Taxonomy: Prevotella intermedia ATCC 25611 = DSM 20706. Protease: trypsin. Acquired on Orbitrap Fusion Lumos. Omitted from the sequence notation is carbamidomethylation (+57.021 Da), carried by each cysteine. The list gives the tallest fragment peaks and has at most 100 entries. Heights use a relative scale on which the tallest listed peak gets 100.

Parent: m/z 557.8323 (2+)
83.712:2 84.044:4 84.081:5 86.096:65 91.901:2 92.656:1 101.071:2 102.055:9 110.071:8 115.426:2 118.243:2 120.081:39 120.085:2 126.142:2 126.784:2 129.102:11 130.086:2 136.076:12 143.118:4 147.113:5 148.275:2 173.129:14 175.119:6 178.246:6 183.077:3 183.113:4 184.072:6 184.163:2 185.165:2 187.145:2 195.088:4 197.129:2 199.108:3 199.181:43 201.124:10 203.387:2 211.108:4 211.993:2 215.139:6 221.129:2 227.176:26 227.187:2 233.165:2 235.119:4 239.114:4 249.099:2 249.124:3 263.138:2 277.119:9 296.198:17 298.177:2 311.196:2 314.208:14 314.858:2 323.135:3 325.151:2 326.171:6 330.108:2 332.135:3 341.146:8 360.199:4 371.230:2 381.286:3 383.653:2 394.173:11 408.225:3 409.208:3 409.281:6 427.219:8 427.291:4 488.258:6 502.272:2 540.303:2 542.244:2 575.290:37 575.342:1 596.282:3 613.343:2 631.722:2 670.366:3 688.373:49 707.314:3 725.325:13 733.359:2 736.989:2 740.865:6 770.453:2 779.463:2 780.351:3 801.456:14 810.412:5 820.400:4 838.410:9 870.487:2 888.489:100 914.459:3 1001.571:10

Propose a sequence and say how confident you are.
ILSILSQNAR
Certainty: almost certain

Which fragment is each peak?
84.04,imm. Q-NH3
86.10,imm. L/I
101.07,imm. Q
173.13,internal LS-CO
175.12,y(1)
183.11,internal LS-H2O
199.18,a(2)
201.12,internal LS
227.18,b(2)
296.20,b(3)-H2O
314.21,b(3)
360.20,y(3)
409.28,b(4)-H2O
427.29,b(4)
488.26,y(4)
575.29,y(5)
670.37,y(6)-H2O
688.37,y(6)
801.46,y(7)
870.49,y(8)-H2O
888.49,y(8)
1001.57,y(9)

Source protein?
Transcriptional regulator (CTM50_08845, A0A0H5B3Z9), residues 11 to 20; number of other genes with the same peptide: 1.

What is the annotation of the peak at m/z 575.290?
At m/z 575.290: y(5), corresponding to the last 5 residues (SQNAR), charge 1+.

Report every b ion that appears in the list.
b2, b3 and b4.